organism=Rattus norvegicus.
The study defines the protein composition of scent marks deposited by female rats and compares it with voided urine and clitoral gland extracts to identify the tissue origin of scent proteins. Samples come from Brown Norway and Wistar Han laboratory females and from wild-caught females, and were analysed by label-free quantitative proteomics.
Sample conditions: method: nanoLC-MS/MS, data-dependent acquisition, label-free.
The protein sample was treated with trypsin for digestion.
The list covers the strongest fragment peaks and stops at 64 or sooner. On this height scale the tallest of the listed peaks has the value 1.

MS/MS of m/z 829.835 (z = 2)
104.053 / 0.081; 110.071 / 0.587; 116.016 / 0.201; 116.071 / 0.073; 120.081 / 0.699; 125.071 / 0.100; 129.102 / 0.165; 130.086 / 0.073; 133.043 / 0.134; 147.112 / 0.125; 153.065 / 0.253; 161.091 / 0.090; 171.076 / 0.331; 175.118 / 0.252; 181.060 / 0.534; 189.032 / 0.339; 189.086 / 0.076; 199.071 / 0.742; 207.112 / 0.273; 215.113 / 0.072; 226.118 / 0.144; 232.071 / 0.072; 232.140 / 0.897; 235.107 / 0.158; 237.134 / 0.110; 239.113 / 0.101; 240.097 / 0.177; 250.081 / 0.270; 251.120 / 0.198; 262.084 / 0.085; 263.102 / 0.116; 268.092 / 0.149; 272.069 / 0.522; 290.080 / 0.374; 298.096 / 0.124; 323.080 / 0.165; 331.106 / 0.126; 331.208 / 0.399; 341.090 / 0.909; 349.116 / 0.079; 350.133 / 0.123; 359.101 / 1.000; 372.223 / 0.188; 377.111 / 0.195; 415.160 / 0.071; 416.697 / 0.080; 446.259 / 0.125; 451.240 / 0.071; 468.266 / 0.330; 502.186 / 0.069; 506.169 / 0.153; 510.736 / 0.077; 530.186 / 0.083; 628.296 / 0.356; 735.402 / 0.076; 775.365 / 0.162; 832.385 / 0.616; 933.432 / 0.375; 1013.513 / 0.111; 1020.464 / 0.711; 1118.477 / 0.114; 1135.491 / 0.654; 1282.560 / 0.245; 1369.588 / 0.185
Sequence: (fo)-C(cam)TSFDSTGFC(cam)HVGR
Probability: 90%
PTMs: formylation on the N-terminus, carbamidomethylation on C1 and carbamidomethylation on C10
Molecular formula: C68H99N21O24S2
Calculated monoisotopic mass: 1657.6613 Da
Bond coverage: 13 of 13
Taxon: Rattus norvegicus
Measured neutral mass: 1657.655 Da
Identified fragments: 110.071 -> imm. H; 120.081 -> imm. F; 133.043 -> imm. C(cam); 161.091 -> internal TS-CO; 171.076 -> internal TS-H2O; 175.118 -> y1+; 189.032 -> b1+; 189.086 -> internal TS; 207.112 -> internal SF-CO; 215.113 -> y2-NH3+; 232.140 -> y2+; 235.107 -> internal SF; 237.134 -> internal HV; 262.084 -> a2+; 263.102 -> internal FD; 272.069 -> b2-H2O+; 290.080 -> b2+; 298.096 -> internal C(cam)H; 331.208 -> y3+; 349.116 -> a3+; 350.133 -> internal SFD; 359.101 -> b3-H2O+; 377.111 -> b3+; 416.697 -> y7++; 451.240 -> y4-NH3+; 468.266 -> y4+; 502.186 -> internal GFC(cam)H; 506.169 -> b4-H2O+; 510.736 -> y9++; 628.296 -> y5+; 775.365 -> y6+; 832.385 -> y7+; 933.432 -> y8+; 1020.464 -> y9+; 1135.491 -> y10+; 1282.560 -> y11+; 1369.588 -> y12+